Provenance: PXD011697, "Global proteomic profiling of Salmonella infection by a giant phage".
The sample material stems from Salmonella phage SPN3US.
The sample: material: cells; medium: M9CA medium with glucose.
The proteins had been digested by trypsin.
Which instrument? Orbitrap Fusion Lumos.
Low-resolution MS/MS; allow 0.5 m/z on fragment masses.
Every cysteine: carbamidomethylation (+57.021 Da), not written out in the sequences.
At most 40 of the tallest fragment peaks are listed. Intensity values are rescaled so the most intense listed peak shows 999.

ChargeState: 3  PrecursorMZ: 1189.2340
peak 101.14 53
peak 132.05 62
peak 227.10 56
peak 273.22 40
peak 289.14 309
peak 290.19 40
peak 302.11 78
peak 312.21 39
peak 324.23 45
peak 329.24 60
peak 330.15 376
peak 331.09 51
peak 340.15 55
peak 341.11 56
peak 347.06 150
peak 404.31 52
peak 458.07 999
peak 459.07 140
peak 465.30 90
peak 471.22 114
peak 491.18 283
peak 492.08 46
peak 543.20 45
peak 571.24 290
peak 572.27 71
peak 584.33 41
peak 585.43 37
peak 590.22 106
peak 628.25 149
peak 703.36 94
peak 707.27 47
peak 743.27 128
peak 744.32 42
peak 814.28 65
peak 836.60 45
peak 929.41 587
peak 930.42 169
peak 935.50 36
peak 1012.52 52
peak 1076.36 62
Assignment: CWQ[-17.0265]LGDANPILFIHDVGAGGLSNAM[+15.9949]PELVSDGGR
Conf.: 0.40
Competing matches: none in contention
Marked peaks: 289.14 y3, 491.18 y5, 590.22 y6, 703.36 y7, 929.41 y9, 465.30 y9 2+, 347.06 b2, 458.07 b3, 571.24 b4, 628.25 b5, 743.27 b6, 814.28 b7, 543.20 a4, 459.07 b3 isotope, 492.08 y5 isotope, 744.32 b6 isotope, 930.42 y9 isotope